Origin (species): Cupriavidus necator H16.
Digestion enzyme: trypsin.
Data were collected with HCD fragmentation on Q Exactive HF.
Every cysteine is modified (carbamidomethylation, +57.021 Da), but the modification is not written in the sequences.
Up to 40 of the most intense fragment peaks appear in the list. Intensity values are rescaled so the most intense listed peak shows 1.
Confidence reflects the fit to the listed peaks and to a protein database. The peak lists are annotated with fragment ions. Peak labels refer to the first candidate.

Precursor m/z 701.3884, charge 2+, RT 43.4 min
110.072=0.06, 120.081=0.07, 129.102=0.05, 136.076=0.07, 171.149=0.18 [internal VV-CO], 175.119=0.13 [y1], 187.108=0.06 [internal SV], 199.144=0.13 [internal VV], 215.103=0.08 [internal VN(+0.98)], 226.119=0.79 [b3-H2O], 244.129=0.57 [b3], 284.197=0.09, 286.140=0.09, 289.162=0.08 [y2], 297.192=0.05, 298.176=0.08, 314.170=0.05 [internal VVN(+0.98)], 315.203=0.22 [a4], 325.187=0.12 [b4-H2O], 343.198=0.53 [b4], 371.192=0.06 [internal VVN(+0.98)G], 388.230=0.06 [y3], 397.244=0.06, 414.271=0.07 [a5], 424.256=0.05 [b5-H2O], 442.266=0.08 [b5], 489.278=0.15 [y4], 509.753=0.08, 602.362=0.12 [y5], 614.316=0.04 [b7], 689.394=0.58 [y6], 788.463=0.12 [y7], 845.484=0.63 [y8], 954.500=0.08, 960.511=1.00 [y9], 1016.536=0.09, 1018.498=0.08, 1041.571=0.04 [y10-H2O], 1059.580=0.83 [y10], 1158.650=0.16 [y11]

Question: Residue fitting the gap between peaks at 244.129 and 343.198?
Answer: Taking the difference yields 99.069, in agreement with valine (V), residue mass 99.068.

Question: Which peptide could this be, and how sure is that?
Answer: GSVVVN(+0.98)GVSLTVNR
Probability: 99%

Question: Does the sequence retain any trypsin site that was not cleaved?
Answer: No.

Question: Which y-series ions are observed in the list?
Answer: y1, y2, y3, y4, y5, y6, y7, y8, y9, y10 and y11.

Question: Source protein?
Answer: Riboflavin synthase (ribC, Q0K7U5), residues 138 to 151.